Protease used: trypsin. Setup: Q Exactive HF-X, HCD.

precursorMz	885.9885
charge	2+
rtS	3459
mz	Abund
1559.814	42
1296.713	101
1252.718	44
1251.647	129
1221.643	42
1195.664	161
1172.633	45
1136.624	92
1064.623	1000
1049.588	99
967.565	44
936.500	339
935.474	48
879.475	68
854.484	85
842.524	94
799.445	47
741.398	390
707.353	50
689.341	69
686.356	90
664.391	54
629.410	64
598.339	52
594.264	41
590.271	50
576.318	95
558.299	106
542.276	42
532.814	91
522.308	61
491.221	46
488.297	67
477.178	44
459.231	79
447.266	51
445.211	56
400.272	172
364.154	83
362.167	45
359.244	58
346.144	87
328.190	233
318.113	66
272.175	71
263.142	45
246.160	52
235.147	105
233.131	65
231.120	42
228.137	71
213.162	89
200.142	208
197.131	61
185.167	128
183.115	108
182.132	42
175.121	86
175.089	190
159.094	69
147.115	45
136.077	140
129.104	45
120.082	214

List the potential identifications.
VLDFTMPLLPEDKPR, 0.99

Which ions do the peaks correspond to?
175.121 (y_1+), 272.175 (y_2+), 400.272 (y_3+), 741.398 (y_6+), 854.484 (y_7+), 967.565 (y_8+), 1064.623 (y_9+), 532.814 (y_9++), 1195.664 (y_10+), 598.339 (y_10++), 1296.713 (y_11+), 213.162 (b_2+), 328.190 (b_3+), 707.353 (b_6+), 558.299 (b_5-H2O+), 689.341 (b_6-H2O+), 185.167 (a_2+), 346.144 (internal DFT-H2O), 364.154 (internal DFT), 120.082 (imm F)

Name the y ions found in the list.
y1, y2, y3, y6, y7, y8, y9, y10 and y11.

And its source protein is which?
Queuine tRNA-ribosyltransferase (tgt, A0ABS7V454, Leuconostoc gelidum), residues 235 to 249; number of other genes with the same peptide: 1.